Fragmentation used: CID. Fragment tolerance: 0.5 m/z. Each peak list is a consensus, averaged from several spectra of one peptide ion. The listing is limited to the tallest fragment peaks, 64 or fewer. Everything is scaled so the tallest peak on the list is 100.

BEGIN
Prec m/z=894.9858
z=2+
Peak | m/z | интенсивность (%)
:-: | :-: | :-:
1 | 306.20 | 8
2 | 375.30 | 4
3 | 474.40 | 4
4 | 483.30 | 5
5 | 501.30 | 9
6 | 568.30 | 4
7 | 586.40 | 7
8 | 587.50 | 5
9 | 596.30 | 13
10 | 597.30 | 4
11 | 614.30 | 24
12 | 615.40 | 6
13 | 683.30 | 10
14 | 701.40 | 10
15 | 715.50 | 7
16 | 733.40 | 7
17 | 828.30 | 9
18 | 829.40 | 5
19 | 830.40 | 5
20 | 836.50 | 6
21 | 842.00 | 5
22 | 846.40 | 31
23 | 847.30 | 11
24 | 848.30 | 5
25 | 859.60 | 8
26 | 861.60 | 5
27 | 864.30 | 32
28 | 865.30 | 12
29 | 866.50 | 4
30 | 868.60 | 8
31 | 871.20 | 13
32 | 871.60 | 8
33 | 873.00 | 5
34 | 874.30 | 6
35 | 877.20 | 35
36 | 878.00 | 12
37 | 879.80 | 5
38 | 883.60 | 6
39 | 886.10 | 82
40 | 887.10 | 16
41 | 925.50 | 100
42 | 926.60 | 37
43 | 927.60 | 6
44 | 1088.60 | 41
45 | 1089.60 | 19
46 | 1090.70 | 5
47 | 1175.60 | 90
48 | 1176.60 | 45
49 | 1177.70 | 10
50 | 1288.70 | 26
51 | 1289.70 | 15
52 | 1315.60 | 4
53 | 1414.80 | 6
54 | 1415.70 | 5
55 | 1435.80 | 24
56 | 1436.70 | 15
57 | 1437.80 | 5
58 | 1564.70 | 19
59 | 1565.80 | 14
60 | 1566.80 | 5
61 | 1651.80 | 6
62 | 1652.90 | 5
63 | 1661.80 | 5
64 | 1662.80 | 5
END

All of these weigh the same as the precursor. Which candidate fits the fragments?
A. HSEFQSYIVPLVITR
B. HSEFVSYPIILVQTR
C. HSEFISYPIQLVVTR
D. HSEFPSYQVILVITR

C, peptide HSEFISYPIQLVVTR. The b and y ion matches total 6 for A, 7 for B, 18 for C and 7 for D.

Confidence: confident, 99%
Interpreted peaks: 375.30: y3 +VTR | 474.40: y4 +V | 715.50: y6 +QL | 828.30: y7 +I | 925.50: y8 +P | 1088.60: y9 +Y | 1175.60: y10 +S | 1288.70: y11 +I | 1435.80: y12 +F | 1564.70: y13 +E | 1651.80: y14 +S | 501.30: b4 | 614.30: b5 +I | 701.40: b6 +S | 864.30: b7 +Y | 1315.60: b11 | 1414.80: b12 +V | 596.30: b5-H2O | 683.30: b6-H2O | 846.40: b7-H2O | 886.10: precursor-H2O++ | 597.30: b5-H2O M+1 | 615.40: b5 M+1 | 829.40: y7 M+1 | 847.30: b7-H2O M+1 | 865.30: b7 M+1 | 926.60: y8 M+1 | 1089.60: y9 M+1 | 1176.60: y10 M+1 | 1289.70: y11 M+1 | 1415.70: b12 M+1 | 1436.70: y12 M+1 | 1565.80: y13 M+1 | 1652.90: y14 M+1